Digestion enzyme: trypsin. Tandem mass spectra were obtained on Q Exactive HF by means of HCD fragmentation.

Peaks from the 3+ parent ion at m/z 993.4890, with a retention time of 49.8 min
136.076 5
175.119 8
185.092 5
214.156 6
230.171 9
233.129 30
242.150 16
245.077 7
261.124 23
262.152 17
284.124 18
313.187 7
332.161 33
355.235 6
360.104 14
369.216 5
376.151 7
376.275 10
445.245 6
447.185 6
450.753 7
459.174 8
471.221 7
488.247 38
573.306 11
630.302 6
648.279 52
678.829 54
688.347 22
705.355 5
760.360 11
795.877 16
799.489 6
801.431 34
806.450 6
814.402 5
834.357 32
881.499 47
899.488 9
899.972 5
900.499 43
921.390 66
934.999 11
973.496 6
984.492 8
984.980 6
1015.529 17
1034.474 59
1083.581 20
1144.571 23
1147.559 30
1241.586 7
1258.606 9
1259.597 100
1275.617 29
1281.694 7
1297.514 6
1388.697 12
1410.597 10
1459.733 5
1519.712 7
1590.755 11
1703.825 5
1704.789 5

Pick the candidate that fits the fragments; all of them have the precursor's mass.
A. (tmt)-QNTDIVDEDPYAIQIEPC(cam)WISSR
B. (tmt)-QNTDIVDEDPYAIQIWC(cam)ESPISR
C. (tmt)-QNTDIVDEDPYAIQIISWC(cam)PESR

Option: C; peptide: (tmt)-QNTDIVDEDPYAIQIISWC(cam)PESR. How many b and y ions match? 16 for A, 16 for B and 20 for C.

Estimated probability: 99%
Labelled peaks:
175.119	y1
262.152	y2
488.247	y4
648.279	y5
834.357	y6
921.390	y7
1034.474	y8
1147.559	y9
1275.617	y10
1388.697	y11
1459.733	y12
688.347	b4
801.431	b5
900.499	b6
1015.529	b7
1144.571	b8
1259.597	b9
1519.712	b11
1590.755	b12
1703.825	b13
471.221	y4-NH3
1241.586	b9-H2O
214.156	IQ-CO internal
233.129	PY-CO internal
242.150	IQ internal
245.077	DE internal
261.124	PY internal
313.187	AIQ internal
332.161	PYA internal
355.235	IQI internal
360.104	DED internal
376.151	DPY internal
445.245	PYAI internal
447.185	DPYA internal
459.174	VDED internal
573.306	PYAIQ internal
136.076	imm. Y
230.171	cleaved tag